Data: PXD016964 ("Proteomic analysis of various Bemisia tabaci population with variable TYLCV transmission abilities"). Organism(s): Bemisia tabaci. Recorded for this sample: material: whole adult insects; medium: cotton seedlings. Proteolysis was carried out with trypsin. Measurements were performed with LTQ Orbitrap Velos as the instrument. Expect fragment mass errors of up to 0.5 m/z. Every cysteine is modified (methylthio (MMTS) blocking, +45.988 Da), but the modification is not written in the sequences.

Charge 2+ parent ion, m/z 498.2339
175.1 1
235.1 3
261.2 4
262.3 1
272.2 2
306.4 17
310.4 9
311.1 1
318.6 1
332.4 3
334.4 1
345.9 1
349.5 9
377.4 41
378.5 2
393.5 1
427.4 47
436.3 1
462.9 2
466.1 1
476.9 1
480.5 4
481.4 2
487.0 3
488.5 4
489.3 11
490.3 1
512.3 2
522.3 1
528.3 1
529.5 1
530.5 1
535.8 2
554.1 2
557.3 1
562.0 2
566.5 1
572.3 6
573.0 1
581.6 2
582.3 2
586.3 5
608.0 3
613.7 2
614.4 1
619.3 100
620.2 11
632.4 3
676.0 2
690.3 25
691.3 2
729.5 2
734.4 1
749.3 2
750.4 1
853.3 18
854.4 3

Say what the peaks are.
619.3 -> y5; 310.4 -> y5++; 690.3 -> y6 +A; 853.3 -> y7 +Y; 427.4 -> y7++; 462.9 -> y8++ +A; 489.3 -> precursor-H2O++; 620.2 -> y5 13C; 691.3 -> y6 13C; 854.4 -> y7 13C

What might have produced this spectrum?
- AAYAPEMSR (almost certain, 99%)

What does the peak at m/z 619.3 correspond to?
The annotation at m/z 619.3 is y5, which stands for the last 5 residues (PEMSR), charge 1+.